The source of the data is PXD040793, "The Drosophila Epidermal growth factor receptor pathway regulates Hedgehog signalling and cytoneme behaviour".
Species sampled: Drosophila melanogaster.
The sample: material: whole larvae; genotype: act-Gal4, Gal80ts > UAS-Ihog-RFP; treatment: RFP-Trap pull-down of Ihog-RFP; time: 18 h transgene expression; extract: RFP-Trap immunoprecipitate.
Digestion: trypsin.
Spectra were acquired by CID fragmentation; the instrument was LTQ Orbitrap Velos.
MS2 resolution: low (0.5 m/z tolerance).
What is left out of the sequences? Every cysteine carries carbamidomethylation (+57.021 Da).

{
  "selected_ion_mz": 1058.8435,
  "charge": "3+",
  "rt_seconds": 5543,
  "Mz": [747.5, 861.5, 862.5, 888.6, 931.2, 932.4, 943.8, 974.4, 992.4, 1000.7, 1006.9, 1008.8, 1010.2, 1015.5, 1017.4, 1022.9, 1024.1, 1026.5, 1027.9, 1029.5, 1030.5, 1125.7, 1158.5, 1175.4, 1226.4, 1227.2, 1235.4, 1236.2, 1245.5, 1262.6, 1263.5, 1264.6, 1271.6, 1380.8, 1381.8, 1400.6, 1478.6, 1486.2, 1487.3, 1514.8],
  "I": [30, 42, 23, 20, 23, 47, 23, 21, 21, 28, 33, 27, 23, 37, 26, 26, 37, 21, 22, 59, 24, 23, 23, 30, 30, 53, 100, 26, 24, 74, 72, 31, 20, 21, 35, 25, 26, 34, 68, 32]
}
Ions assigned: 747.5 is y7; 861.5 is y8 +N; 974.4 is y9 +I; 1175.4 is y11 +NS; 1262.6 is y12 +S; 888.6 is y17²⁺; 1008.8 is y19²⁺ +IQ; 1235.4 is y23²⁺; 1380.8 is y25²⁺ +YK; 1029.5 is b9; 1271.6 is b11 +EI; 1000.7 is b18²⁺; 1486.2 is b27²⁺; 1245.5 is y12-NH3; 1381.8 is b12-H2O; 1158.5 is b10 or y11-NH3; 1514.8 is b13 or b28²⁺; 862.5 is y8 isotope; 1030.5 is b9 isotope; 1263.5 is y12 isotope
Sequence: NGNEYKPLIEIQDNNGISNSINGYHADGK
Est. probability: 90%
Mods: none
Molecular formula: C135H208N40O49
Calculated mass: 3173.5014 Da
Cleavages seen: 12 of 28
Species: Drosophila melanogaster
Observed mass: 3173.509 Da